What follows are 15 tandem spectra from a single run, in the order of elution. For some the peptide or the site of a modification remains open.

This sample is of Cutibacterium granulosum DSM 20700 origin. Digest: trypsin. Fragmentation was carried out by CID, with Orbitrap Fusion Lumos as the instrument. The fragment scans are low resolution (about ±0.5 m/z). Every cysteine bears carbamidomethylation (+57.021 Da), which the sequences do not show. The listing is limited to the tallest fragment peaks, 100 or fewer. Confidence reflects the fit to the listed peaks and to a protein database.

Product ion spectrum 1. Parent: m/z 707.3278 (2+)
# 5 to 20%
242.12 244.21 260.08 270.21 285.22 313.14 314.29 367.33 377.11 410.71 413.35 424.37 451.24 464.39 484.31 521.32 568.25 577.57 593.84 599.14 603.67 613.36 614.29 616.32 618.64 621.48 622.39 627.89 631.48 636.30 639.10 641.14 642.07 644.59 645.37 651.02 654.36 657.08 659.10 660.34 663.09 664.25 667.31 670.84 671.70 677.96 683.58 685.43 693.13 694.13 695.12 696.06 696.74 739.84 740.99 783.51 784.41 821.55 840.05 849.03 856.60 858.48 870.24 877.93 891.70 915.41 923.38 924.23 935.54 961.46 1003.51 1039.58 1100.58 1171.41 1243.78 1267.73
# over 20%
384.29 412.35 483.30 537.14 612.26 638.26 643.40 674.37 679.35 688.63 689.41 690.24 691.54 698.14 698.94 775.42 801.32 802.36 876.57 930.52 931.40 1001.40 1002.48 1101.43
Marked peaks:
| m/z | ion |
|---|---|
| 242.12 | b3 |
| 285.22 | a4 |
| 313.14 | b4 |
| 377.11 | y3 |
| 384.29 | a5 |
| 412.35 | b5 |
| 413.35 | b5 13C |
| 483.30 | b6 |
| 537.14 | y4 |
| 612.26 | b7 |
| 613.36 | b7 13C |
| 638.26 | y5 |
| 639.10 | y5 13C |
| 698.14 | precursor-H2O^2 |
| 775.42 | b8 |
| 801.32 | y6 |
| 802.36 | y6 13C |
| 858.48 | b9-H2O |
| 1001.40 | y8 |
| 1100.58 | y9 |
| 1171.41 | y10 |
Match: AVAAVAEYTCDDK picked at isotope +1 - near certain, 99%

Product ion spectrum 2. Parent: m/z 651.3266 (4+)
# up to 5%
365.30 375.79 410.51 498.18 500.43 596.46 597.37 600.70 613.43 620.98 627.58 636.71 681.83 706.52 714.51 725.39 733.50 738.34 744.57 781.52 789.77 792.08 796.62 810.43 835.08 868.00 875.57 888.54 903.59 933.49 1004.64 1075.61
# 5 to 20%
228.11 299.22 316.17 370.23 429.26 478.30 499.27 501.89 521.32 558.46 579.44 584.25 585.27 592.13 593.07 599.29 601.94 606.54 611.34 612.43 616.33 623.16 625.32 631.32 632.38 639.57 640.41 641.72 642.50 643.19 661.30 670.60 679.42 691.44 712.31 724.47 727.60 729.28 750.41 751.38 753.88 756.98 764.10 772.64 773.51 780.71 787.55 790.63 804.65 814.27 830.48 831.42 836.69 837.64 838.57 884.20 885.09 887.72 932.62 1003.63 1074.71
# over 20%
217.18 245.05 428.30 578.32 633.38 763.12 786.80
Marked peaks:
| m/z | ion |
|---|---|
| 217.18 | a2 |
| 245.05 | b2 |
| 316.17 | b3 |
| 606.54 | y12^2 |
| 616.33 | b6 |
| 763.12 | y22^3 |
| 772.64 | y15^2 |
| 786.80 | y23^3 |
| 830.48 | y8 |
| 831.42 | y8 13C |
| 887.72 | y17^2 |
Match: LMAGNELVTEGFKPGQVGSSAM[Oxidation]PHK picked at isotope +1 - very likely, 95%

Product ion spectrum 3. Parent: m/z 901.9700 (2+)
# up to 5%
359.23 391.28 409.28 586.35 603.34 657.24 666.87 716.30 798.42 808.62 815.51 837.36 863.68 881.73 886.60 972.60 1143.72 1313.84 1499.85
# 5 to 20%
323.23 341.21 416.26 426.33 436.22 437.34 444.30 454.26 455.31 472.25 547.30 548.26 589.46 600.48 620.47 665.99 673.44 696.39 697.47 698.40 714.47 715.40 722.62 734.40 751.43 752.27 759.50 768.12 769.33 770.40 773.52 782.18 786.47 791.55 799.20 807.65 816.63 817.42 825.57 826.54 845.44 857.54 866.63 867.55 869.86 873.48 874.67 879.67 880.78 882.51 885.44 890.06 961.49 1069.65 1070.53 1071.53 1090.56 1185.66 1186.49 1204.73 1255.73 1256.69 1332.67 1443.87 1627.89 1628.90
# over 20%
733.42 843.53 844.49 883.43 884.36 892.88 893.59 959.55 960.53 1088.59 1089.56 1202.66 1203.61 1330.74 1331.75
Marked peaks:
| m/z | ion |
|---|---|
| 341.21 | b4-H2O |
| 359.23 | b4 |
| 416.26 | y3 |
| 444.30 | a5 |
| 454.26 | b5-H2O |
| 472.25 | b5 |
| 547.30 | y4 |
| 548.26 | y4 13C |
| 600.48 | b6 |
| 665.99 | y10^2 |
| 696.39 | b7-H2O |
| 697.47 | b7-NH3 |
| 714.47 | b7 |
| 722.62 | y11^2 |
| 733.42 | y5 |
| 734.40 | y5 13C |
| 815.51 | a8 |
| 816.63 | y13^2 |
| 825.57 | b8-H2O |
| 826.54 | b8-NH3 |
| 843.53 | b8 |
| 892.88 | precursor-H2O^2 |
| 959.55 | y7 |
| 960.53 | y7 13C |
| 1069.65 | b10 |
| 1088.59 | y8 |
| 1089.56 | y8 13C |
| 1185.66 | y9-NH3 |
| 1186.49 | y9-NH3 13C |
| 1202.66 | y9 |
| 1203.61 | y9 13C |
| 1255.73 | b11 |
| 1256.69 | b11 13C |
| 1330.74 | y10 |
| 1443.87 | y11 |
| 1499.85 | b13 |
| 1627.89 | b14 |
| 1628.90 | b14 13C |
Match: GISTLKNEPEWMLQR picked at isotope +1 - near certain, 99%

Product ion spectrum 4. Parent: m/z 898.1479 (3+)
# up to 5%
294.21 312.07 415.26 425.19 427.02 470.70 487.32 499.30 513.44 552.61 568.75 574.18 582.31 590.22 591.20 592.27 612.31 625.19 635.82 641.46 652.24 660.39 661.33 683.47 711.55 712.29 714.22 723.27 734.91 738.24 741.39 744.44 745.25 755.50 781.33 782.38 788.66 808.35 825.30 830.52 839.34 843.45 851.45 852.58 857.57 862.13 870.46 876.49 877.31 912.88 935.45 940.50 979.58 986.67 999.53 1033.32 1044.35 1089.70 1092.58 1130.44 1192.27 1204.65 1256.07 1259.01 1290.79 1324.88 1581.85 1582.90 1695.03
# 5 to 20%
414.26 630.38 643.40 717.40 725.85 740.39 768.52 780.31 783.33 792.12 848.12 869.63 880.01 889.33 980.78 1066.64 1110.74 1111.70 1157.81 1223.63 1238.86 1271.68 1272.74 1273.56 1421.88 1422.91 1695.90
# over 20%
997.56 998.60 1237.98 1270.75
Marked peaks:
| m/z | ion |
|---|---|
| 414.26 | b4 |
| 513.44 | b5 |
| 630.38 | y6 |
| 641.46 | b7 |
| 711.55 | y14^2 |
| 725.85 | b15-H2O^2 |
| 734.91 | b15^2 |
| 740.39 | b8 |
| 741.39 | b8 13C |
| 843.45 | y8 |
| 848.12 | b17^2 or y16^2 |
| 851.45 | b9-H2O |
| 869.63 | b9 |
| 870.46 | b9 13C |
| 876.49 | y17^2 |
| 940.50 | b10 |
| 997.56 | y10 or b11 |
| 1110.74 | y11 |
| 1237.98 | b25^2 |
| 1270.75 | b13 |
| 1271.68 | b13 13C |
| 1324.88 | y13 |
| 1421.88 | y14 |
| 1581.85 | b16 |
Match: RAGEVGAVEAGCLPTLLPGGRPVTDAK picked at isotope +1 - near certain, 99%

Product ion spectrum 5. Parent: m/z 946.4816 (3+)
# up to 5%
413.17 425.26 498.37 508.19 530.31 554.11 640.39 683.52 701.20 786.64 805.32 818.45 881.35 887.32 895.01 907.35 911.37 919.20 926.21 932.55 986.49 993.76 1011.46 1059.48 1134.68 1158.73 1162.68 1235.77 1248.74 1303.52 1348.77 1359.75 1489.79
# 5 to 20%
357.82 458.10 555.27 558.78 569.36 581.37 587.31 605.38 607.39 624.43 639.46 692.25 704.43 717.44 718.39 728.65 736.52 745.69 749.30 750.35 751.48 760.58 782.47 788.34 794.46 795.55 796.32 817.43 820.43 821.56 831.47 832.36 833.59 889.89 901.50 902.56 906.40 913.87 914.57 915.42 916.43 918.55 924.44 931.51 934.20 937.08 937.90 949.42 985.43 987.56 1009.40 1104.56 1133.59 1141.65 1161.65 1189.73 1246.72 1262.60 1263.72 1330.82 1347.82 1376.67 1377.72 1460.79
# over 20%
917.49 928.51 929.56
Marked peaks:
| m/z | ion |
|---|---|
| 555.27 | y4 |
| 692.25 | y5 |
| 717.44 | b6 |
| 718.39 | b6 13C |
| 749.30 | y6 |
| 750.35 | y6 13C |
| 820.43 | y7 |
| 821.56 | y7 13C |
| 931.51 | y8-NH3 |
| 932.55 | y8-NH3 13C |
| 987.56 | b9-NH3 |
| 1104.56 | y10 |
| 1133.59 | b10 |
| 1134.68 | b10 13C |
| 1141.65 | b22^2 |
| 1161.65 | y11 |
| 1162.68 | y11 13C |
| 1246.72 | b11 |
| 1262.60 | y12 |
| 1263.72 | y12 13C |
| 1347.82 | b12 |
| 1348.77 | b12 13C |
| 1376.67 | y13 |
| 1377.72 | y13 13C |
| 1460.79 | b13 |
| 1489.79 | y14 |
Match: RGYQLVTVSELTLNTGGVQAGHGYCR picked at isotope +1 - near certain, 98%

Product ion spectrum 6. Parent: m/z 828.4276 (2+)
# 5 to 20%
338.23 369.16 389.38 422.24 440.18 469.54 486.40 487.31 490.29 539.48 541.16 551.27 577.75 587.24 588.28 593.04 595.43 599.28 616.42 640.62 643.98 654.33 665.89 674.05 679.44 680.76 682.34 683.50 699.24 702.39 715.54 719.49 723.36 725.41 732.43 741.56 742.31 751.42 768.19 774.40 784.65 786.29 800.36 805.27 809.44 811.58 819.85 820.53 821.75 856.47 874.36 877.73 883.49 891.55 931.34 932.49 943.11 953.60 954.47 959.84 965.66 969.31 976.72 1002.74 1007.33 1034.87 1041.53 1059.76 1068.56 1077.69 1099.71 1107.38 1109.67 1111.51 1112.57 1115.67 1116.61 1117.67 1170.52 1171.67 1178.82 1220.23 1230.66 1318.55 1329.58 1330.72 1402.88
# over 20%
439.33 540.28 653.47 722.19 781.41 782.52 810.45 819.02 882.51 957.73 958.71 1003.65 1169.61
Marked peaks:
| m/z | ion |
|---|---|
| 338.23 | y2 |
| 422.24 | y3-NH3 |
| 439.33 | y3 |
| 440.18 | y3 13C |
| 486.40 | b4 |
| 540.28 | y4 |
| 541.16 | y4 13C |
| 587.24 | b5 |
| 588.28 | b5 13C |
| 653.47 | y5 |
| 654.33 | y5 13C |
| 702.39 | b6 |
| 781.41 | y7 |
| 782.52 | y7 13C |
| 819.02 | precursor-H2O^2 |
| 856.47 | b8-H2O |
| 874.36 | b8 |
| 882.51 | y8 |
| 883.49 | y8 13C |
| 931.34 | b9 |
| 953.60 | y9 |
| 954.47 | y9 13C |
| 1068.56 | y10 |
| 1115.67 | b11 |
| 1169.61 | y11 |
| 1170.52 | y11 13C |
| 1329.58 | y12 |
| 1330.72 | y12 13C |
Match: LVICTDATGALTTYR picked at isotope +1 - near certain, 99%

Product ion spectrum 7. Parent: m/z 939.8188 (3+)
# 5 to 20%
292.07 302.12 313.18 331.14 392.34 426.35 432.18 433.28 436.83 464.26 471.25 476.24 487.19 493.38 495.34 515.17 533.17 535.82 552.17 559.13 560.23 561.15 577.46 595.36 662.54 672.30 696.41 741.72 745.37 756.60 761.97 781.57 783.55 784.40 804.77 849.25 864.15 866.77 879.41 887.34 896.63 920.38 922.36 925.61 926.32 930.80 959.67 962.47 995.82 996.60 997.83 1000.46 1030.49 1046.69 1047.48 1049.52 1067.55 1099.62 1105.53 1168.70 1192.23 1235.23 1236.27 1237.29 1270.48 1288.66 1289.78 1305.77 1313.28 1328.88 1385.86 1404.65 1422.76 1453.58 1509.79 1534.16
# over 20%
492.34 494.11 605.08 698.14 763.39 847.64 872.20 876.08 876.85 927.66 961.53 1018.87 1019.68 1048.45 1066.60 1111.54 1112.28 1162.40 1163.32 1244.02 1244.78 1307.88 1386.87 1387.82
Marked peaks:
| m/z | ion |
|---|---|
| 313.18 | b3-H2O or y5^2 |
| 331.14 | b3 |
| 392.34 | y7^2 |
| 476.24 | b4-H2O |
| 494.11 | b4 |
| 577.46 | b5-H2O |
| 595.36 | b5 |
| 605.08 | y11^2 |
| 698.14 | y13^2 |
| 763.39 | b6-H2O |
| 781.57 | b6 |
| 783.55 | y7 |
| 784.40 | y7 13C |
| 847.64 | y16^2 |
| 872.20 | y24^3 |
| 876.08 | y17^2 |
| 879.41 | b7-NH3 |
| 896.63 | b7 |
| 925.61 | y18^2 |
| 961.53 | y19^2 |
| 995.82 | y9 |
| 1018.87 | y20^2 |
| 1048.45 | b9-H2O |
| 1066.60 | b9 |
| 1067.55 | b9 13C |
| 1105.53 | b10-H2O |
| 1111.54 | y21^2 |
| 1162.40 | y22^2 |
| 1244.02 | y23^2 |
| 1289.78 | y12-H2O |
| 1305.77 | b12-H2O |
| 1307.88 | y12 or y24^2 |
| 1422.76 | b13 |
| 1509.79 | b14 |
Match: TTQYTWDAVGSLVSVGRPDGTVLTHR picked at isotope +1 - near certain, 99%

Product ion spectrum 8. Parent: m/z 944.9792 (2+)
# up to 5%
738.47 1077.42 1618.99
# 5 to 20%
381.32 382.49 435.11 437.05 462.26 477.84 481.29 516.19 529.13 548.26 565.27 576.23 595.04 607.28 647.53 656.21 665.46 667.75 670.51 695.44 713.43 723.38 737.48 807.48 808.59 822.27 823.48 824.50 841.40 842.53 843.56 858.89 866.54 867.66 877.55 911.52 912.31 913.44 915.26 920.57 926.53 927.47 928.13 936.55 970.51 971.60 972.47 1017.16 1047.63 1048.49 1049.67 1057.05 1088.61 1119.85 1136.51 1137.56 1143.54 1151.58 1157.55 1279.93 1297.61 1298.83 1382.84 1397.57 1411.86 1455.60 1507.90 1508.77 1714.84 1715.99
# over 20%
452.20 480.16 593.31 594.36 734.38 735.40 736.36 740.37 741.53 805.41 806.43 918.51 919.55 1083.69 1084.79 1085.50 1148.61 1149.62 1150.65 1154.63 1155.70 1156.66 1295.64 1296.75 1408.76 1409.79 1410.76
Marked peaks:
| m/z | ion |
|---|---|
| 381.32 | b4 |
| 452.20 | a5 |
| 462.26 | b5-H2O |
| 480.16 | b5 |
| 481.29 | b5 13C |
| 593.31 | b6 |
| 723.38 | b7-NH3 |
| 734.38 | y6 |
| 735.40 | y6 13C |
| 740.37 | b7 |
| 805.41 | y7 |
| 841.40 | b8 |
| 866.54 | y15^2 |
| 918.51 | y8 |
| 970.51 | b9 |
| 1047.63 | y9 |
| 1083.69 | b10 |
| 1148.61 | y10 |
| 1149.62 | y10 13C |
| 1154.63 | b11 |
| 1295.64 | y11 |
| 1382.84 | b13 |
| 1408.76 | y12 |
| 1507.90 | y13 |
| 1508.77 | y13 13C |
| 1714.84 | y15-NH3 |
| 1715.99 | y15-NH3 13C |
Match: GVSHVLFTEIAPMMAER picked at isotope +1 - near certain, 99%

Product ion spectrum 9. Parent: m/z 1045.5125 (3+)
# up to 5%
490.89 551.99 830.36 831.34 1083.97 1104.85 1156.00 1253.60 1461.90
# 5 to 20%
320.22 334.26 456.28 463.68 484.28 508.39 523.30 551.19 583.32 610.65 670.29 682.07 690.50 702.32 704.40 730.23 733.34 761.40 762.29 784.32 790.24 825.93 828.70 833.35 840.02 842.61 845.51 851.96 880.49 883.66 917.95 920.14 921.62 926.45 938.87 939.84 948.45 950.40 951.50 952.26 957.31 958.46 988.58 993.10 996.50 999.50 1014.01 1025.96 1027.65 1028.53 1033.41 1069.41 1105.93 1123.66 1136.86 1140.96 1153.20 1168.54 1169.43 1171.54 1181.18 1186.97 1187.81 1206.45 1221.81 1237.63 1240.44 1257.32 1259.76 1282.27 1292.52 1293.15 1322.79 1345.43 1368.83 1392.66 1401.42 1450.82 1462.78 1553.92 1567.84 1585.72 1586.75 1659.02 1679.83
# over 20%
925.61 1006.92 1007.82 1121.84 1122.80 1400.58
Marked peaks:
| m/z | ion |
|---|---|
| 334.26 | b2 |
| 456.28 | y4 |
| 523.30 | a4 |
| 551.19 | b4 |
| 733.34 | a6 |
| 761.40 | b6 |
| 762.29 | b6 13C |
| 828.70 | y7 |
| 925.61 | y8 |
| 926.45 | y8 13C |
| 957.31 | y17^2 or b16^2 |
| 996.50 | y26^3 |
| 1006.92 | b17^2 |
| 1025.96 | y18^2 |
| 1121.84 | y10 |
| 1122.80 | y10 13C |
| 1221.81 | b10 |
| 1292.52 | y23^2 |
| 1392.66 | y13 |
| 1400.58 | y25^2 |
Match: FWGCPIPIIHCQ[Deamidated]ACGDVPVPDEQLPVK picked at isotope +1 - toss-up, 55% or FWGCPIPIIHCQACGDVPVPDEQLPVK picked at isotope +2 - long shot, 20% or FWGCPIPIIHCQACGDVPVPDEQ[Deamidated]LPVK picked at isotope +1 - long shot, 5%
Either deamidation, or the instrument picked a heavier isotope.

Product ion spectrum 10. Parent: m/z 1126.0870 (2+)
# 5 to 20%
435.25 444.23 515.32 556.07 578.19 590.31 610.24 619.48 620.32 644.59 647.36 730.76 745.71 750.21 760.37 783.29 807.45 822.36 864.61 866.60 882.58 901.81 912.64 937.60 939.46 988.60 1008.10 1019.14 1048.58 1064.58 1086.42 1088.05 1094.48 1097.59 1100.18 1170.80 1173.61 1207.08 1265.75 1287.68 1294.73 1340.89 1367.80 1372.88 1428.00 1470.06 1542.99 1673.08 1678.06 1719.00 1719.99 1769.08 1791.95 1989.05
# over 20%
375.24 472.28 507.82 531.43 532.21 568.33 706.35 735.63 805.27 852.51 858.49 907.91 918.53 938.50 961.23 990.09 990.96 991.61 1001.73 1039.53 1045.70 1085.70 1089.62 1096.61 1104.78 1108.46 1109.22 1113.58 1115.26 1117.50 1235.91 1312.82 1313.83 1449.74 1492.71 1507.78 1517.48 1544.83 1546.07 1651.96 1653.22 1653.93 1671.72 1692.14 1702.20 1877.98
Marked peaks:
| m/z | ion |
|---|---|
| 435.25 | b4 or y3 |
| 515.32 | y4-NH3 |
| 619.48 | y5 |
| 706.35 | y6 |
| 805.27 | y7 |
| 918.53 | y8 |
| 938.50 | b8 |
| 939.46 | b8 13C |
| 990.09 | y17^2 |
| 1085.70 | y10-NH3 |
| 1117.50 | precursor-NH3^2 |
| 1294.73 | y12-H2O |
| 1312.82 | y12 |
| 1544.83 | b14 |
| 1719.00 | b16 |
| 1719.99 | b16 13C |
Match: AAEYFAERPLALLVSSPMER picked at isotope +1 - near certain, 99%

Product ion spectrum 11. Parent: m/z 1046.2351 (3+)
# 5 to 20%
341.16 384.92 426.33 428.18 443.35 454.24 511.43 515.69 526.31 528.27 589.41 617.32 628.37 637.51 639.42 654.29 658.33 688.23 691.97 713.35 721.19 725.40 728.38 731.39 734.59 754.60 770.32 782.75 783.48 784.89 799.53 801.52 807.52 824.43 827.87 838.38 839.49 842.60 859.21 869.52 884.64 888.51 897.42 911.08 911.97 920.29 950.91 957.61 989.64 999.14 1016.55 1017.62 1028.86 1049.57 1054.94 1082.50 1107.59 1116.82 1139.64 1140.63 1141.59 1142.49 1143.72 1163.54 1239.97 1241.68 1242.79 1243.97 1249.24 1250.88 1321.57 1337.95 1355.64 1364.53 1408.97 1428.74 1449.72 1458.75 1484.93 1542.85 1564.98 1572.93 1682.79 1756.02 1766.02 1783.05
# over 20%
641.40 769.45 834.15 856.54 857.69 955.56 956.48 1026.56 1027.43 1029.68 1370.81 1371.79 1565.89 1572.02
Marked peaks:
| m/z | ion |
|---|---|
| 341.16 | y3 |
| 589.41 | a5 or y20^3 |
| 617.32 | b5 |
| 641.40 | y7 |
| 734.59 | y16^2 |
| 769.45 | y9 |
| 770.32 | y9 13C |
| 801.52 | b7 |
| 856.54 | y10 |
| 857.69 | y10 13C |
| 955.56 | y11 |
| 956.48 | y11 13C |
| 999.14 | b19^2 |
| 1026.56 | y12 |
| 1029.68 | b9 |
| 1139.64 | y13 |
| 1241.68 | b11 |
| 1242.79 | b11 13C |
| 1370.81 | b12 |
| 1371.79 | b12 13C |
| 1408.97 | y30^2 |
| 1484.93 | b14 |
| 1564.98 | y17 |
| 1572.02 | b15 |
| 1572.93 | b15 13C |
| 1766.02 | y20 |
Match: YRPTVALVELVEGGSPLSQLAVSGASGGVHGK picked at isotope +1 - near certain, 98%

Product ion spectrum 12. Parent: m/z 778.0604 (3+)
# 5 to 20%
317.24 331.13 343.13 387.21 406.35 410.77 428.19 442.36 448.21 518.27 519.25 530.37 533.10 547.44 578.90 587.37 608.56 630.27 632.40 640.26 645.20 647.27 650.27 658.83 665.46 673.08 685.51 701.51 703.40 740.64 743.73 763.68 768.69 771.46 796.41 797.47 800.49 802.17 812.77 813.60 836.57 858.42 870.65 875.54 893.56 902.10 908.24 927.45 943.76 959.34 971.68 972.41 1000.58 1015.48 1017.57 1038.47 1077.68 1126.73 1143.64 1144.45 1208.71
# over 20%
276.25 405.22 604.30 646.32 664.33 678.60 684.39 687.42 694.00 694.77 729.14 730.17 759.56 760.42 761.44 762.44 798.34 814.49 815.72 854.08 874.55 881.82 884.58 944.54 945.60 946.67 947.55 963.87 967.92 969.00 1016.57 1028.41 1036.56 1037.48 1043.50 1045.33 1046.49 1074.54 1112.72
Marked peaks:
| m/z | ion |
|---|---|
| 276.25 | y2 |
| 405.22 | y3 |
| 406.35 | y3 13C |
| 518.27 | y4 |
| 694.00 | y13^2 |
| 729.14 | b14^2 |
| 759.56 | y14^2 |
| 761.44 | y6 |
| 762.44 | y6 13C |
| 874.55 | y7 |
| 875.54 | y7 13C |
| 944.54 | b8 |
| 945.60 | y8 |
| 946.67 | y8 13C |
| 1015.48 | b9 |
| 1045.33 | y19^2 |
Match: IQWSNALMAGGQQALDQLETR picked at isotope +2 - toss-up, 45% or IQWSN[Deamidated]ALMAGGQQALDQLETR picked at isotope +1 - long shot, 35% or IQWSNALMAGGQQ[Deamidated]ALDQLETR picked at isotope +1 - long shot, 10% or IQ[Deamidated]WSNALMAGGQQALDQLETR picked at isotope +1 - long shot, 5%
Either deamidation, or the instrument picked a heavier isotope.

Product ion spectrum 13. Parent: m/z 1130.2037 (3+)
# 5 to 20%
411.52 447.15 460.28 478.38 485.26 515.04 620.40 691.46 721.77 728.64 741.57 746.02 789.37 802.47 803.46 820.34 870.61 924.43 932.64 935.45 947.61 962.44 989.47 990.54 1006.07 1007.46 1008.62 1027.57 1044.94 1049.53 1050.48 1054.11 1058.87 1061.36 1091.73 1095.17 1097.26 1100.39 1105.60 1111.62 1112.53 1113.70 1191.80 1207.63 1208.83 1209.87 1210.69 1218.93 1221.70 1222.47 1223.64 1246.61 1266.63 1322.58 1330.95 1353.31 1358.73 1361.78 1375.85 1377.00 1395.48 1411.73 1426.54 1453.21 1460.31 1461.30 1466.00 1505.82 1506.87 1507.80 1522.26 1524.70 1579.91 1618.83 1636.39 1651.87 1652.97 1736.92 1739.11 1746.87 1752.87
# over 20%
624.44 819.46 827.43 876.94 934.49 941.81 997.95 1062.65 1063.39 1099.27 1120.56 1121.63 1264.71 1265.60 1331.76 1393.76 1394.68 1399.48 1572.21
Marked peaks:
| m/z | ion |
|---|---|
| 460.28 | y4 |
| 802.47 | y7-NH3 |
| 819.46 | y7 |
| 820.34 | y7 13C |
| 876.94 | b16^2 |
| 932.64 | b17-H2O^2 |
| 934.49 | y8 |
| 935.45 | y8 13C |
| 941.81 | b17^2 |
| 997.95 | b18^2 |
| 1062.65 | b19^2 |
| 1095.17 | y19^2 |
| 1120.56 | y9 |
| 1207.63 | y10 |
| 1246.61 | y11-H2O |
| 1264.71 | y11 |
| 1265.60 | y11 13C |
| 1393.76 | y12 |
| 1394.68 | y12 13C |
| 1506.87 | y13 |
| 1507.80 | y13 13C |
| 1522.26 | b27^2 |
| 1651.87 | b15 |
| 1652.97 | b15 13C |
| 1736.92 | y15 |
| 1752.87 | b16 |
Match: IVQESGLPHHTSSMFTEIEGSWDEVMDVVK picked at isotope +1 - very likely, 95%

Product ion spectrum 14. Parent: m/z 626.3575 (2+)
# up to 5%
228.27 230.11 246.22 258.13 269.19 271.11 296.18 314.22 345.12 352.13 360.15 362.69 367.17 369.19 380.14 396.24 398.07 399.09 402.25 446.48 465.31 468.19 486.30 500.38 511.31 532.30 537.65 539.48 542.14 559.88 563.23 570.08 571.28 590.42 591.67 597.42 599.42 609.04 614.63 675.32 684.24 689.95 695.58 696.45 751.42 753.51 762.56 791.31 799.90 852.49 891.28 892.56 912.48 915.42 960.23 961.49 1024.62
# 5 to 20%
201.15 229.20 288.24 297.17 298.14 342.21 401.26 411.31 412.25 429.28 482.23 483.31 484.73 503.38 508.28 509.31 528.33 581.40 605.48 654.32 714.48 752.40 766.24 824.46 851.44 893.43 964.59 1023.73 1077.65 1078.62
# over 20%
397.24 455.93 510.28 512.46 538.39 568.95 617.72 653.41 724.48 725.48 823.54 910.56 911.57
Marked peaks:
| m/z | ion |
|---|---|
| 201.15 | a2 |
| 229.20 | b2 |
| 288.24 | y2 |
| 314.22 | a3 |
| 342.21 | b3 |
| 401.26 | y3 or a4 |
| 411.31 | b4-H2O |
| 429.28 | b4 |
| 455.93 | y8^2 |
| 510.28 | b5-H2O |
| 512.46 | y9^2 |
| 528.33 | b5 |
| 538.39 | y4 |
| 539.48 | y4 13C |
| 568.95 | y10^2 |
| 581.40 | b6-H2O |
| 599.42 | b6 |
| 617.72 | precursor-H2O^2 |
| 653.41 | y5 |
| 654.32 | y5 13C |
| 696.45 | b7-H2O |
| 714.48 | b7 |
| 724.48 | y6 |
| 725.48 | y6 13C |
| 823.54 | y7 |
| 824.46 | y7 13C |
| 851.44 | b8 |
| 852.49 | b8 13C |
| 892.56 | y8-H2O |
| 910.56 | y8 |
| 911.57 | y8 13C |
| 964.59 | b9 |
| 1023.73 | y9 |
| 1024.62 | y9 13C |
| 1077.65 | b10 |
Match: N[Deamidated]LLSVADHLLR - near certain, 99%
Error: +1.7 ppm

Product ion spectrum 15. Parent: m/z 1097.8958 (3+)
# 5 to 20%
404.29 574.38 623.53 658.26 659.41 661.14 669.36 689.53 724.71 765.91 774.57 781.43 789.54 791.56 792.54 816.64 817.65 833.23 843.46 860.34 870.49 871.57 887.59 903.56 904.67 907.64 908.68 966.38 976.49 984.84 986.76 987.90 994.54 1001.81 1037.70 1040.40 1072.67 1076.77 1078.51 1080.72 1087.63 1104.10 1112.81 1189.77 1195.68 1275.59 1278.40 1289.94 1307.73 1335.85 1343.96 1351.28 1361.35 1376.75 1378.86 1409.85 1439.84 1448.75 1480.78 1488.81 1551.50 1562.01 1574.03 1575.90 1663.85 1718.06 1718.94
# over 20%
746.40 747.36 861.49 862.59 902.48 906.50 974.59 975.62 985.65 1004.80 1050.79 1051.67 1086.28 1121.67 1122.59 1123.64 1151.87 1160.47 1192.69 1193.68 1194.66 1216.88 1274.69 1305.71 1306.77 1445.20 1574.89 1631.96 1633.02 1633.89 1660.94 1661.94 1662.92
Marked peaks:
| m/z | ion |
|---|---|
| 404.29 | y4 |
| 574.38 | y6 |
| 661.14 | b13^2 |
| 689.53 | y7 |
| 746.40 | y8 |
| 747.36 | y8 13C |
| 791.56 | b8 |
| 816.64 | y17^2 |
| 843.46 | y9-H2O |
| 861.49 | y9 |
| 862.59 | y9 13C |
| 906.50 | b9 |
| 907.64 | b9 13C |
| 974.59 | y10 |
| 975.62 | y10 13C |
| 1050.79 | b21^2 |
| 1086.28 | b22^2 |
| 1121.67 | y11 |
| 1192.69 | y12 |
| 1193.68 | y24^2 |
| 1305.71 | y13 |
| 1306.77 | y13 13C |
| 1376.75 | y14 |
| 1448.75 | b14 |
| 1562.01 | b15 |
| 1574.89 | y16 |
| 1575.90 | y16 13C |
| 1631.96 | y17 |
| 1660.94 | b16 |
| 1718.06 | b17 |
| 1718.94 | b17 13C |
Match: IAVHEAGIDGLDEQLVGPTALAFIN[Deamidated]GDVADAAK - very likely, 95%
Error: -0.4 ppm